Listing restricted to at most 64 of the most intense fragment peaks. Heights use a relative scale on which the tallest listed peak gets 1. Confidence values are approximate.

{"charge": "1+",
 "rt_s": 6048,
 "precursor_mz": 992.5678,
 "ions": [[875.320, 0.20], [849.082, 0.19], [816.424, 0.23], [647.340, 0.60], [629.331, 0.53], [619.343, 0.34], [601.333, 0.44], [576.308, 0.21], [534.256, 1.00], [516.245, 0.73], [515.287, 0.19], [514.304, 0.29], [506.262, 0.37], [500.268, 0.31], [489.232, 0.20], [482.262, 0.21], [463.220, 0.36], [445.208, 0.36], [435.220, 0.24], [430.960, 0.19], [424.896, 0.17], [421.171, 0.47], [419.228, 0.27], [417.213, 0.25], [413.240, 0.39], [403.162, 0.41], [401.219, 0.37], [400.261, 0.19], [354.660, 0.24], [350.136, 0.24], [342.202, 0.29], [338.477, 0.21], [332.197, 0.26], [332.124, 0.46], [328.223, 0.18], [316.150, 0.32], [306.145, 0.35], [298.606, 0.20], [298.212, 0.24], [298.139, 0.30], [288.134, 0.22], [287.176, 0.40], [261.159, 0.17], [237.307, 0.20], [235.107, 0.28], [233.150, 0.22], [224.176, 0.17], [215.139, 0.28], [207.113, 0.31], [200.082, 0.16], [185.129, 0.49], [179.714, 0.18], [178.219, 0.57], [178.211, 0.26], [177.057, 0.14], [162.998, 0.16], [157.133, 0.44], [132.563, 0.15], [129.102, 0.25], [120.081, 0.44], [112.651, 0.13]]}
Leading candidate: ALLDSFITI (confidence 0.98)
Mods: none
Molecular formula: C47H77N9O14
Monoisotopic mass: 991.5590 Da
Precursor mass error: +1.5 ppm
Explained intensity: 36%
Precursor neutral mass: 991.561 Da
Peak assignments: 233.150 y2 | 185.129 b2 | 298.212 b3 | 413.240 b4 | 500.268 b5 | 647.340 b6 | 215.139 y2-H2O | 328.223 y3-H2O | 482.262 b5-H2O | 629.331 b6-H2O | 157.133 a2 | 619.343 a6 | 298.139 int(LDS-H2O) | 316.150 int(LDS) | 332.124 int(DSF-H2O) | 342.202 int(LLD) | 350.136 int(DSF) | 463.220 int(LDSF) | 120.081 immonium F

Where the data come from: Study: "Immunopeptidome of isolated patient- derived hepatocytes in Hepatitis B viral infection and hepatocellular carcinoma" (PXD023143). Sample: Homo sapiens. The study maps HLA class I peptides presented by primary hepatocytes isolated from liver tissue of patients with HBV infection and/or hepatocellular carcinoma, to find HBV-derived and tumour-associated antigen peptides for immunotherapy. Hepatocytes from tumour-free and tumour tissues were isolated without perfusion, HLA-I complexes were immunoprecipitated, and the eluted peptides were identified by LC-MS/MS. No protease digestion was performed before the peptides were measured. The spectra come from Orbitrap Fusion Lumos, and fragmentation was by HCD.